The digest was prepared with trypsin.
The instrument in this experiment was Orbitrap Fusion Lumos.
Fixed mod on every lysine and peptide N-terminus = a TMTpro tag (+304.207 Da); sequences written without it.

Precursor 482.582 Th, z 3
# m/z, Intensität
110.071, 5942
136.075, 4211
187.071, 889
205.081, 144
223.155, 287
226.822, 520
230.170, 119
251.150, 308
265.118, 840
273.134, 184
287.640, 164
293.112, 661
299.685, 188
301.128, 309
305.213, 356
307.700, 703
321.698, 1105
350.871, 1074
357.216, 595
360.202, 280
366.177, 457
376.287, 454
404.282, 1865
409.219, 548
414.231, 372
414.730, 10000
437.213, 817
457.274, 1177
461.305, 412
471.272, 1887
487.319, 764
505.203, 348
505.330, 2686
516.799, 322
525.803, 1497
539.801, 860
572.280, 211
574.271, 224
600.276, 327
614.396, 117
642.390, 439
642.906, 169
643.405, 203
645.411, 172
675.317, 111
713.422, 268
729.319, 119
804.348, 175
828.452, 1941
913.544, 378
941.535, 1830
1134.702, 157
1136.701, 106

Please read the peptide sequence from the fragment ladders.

The precursor m/z of 482.582 at charge 3+ translates to a neutral mass of 1444.724 Da.

Series: y; read from: C-terminus; start: water plus a proton (19.018):
y(n) 205.081: +186.063 = possibly W, or A + D, or E + G (order not shown)
y(n) 505.203: +300.122 = possibly H + Y, or N + W (order not shown)
y(n) 804.348: +299.145 = possibly L/I + W (order not shown)
MH+ exceeds the last y ion by 641.38, corresponding to unidentified residues

The b series goes from the N-terminus, and its starting value is a proton (1.007):
b1 404.282: +403.275 = V with the terminal +304.21
b2 505.330: +101.048 = T
b3 642.390: +137.060 = H
b4 713.422: +71.032 = A
b5 828.452: +115.030 = D
b6 941.535: +113.083 = L/I

Together the steps give VTHADL{300.122}{186.063}, with each open stretch written as its mass. Leu and Ile weigh the same, so both are written L.

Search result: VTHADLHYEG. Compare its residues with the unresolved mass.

Gap 300.122 -> HY (300.122)
Gap 186.063 -> EG (186.064)
Peptide mass: 1444.727 Da (calculated).

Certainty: 99%
Annotation:
414.730  b5^2+
110.071  immonium H
136.075  immonium Y
505.330  b2
828.452  b5
471.272  b6^2+
404.282  b1
941.535  b6
321.698  b3^2+
187.071  y2-18
539.801  b7^2+
265.118  int(YE-28)
437.213  int(HADL)
487.319  b2-18
293.112  int(YE)
357.216  b4^2+
366.177  int(DLH)
376.287  a1
642.390  b3
913.544  a6
305.213  cleaved tag
505.203  y4
600.276  y5-18
301.128  int(HY)
251.150  int(LH)
223.155  int(LH-28)
713.422  b4
273.134  int(HY-28)
804.348  y7
205.081  y2
614.396  a3